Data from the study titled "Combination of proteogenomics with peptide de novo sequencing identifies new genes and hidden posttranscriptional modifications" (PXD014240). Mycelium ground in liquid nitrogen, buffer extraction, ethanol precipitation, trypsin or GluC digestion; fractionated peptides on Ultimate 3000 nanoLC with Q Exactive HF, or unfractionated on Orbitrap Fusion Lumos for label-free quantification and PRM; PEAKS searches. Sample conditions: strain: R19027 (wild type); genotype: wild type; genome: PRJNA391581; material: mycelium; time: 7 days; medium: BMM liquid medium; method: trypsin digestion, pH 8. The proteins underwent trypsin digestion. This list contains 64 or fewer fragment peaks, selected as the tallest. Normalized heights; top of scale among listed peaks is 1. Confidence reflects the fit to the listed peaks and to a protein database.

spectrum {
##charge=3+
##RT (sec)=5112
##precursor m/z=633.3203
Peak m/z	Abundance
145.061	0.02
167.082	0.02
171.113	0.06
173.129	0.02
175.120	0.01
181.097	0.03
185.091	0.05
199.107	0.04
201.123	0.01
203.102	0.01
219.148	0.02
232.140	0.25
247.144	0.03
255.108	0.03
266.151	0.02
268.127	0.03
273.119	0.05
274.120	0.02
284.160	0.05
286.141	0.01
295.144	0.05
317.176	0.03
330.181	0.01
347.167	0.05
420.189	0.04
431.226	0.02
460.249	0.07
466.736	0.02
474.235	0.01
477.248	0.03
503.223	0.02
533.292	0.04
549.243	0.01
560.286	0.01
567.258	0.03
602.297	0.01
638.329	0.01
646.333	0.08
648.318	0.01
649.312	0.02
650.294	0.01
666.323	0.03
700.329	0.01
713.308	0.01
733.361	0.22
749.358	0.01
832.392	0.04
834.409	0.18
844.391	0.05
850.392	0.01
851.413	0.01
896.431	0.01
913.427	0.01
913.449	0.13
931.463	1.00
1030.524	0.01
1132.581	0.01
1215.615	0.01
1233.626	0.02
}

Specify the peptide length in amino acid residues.
17 residues.

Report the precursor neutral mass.
1896.939 Da, the result of (m/z minus 1.00728) times 3.

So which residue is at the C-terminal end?
R = arginine.

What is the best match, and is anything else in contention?
1. GSQFFVTTVPTSWLDGR (99%)

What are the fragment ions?
931.463 is y8; 232.140 is y2; 733.361 is y6; 834.409 is y7; 913.449 is y8-H2O; 646.333 is y5; 460.249 is y4; 171.113 is PT-CO internal; 295.144 is FF internal; 273.119 is b3; 185.091 is TT-H2O internal; 347.167 is y3; 199.107 is PT internal; 420.189 is b4; 567.258 is b5; 666.323 is b6; 255.108 is b3-H2O; 181.097 is PT-H2O internal; 247.144 is FV internal; 268.127 is PTS-H2O internal; 173.129 is VT-CO internal; 219.148 is FV-CO internal; 145.061 is b2; 274.120 is SW internal; 749.358 is b7-H2O; 203.102 is TT internal; 286.141 is PTS internal; 201.123 is VT internal; 1030.524 is y9; 549.243 is b5-H2O; 648.318 is b6-H2O; 638.329 is a6; 175.120 is y1; 700.329 is PTSWLD internal

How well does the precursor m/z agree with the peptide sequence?
Calculated m/z: 633.3196; error: +1.1 ppm.

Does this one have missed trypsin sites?
Count: 0.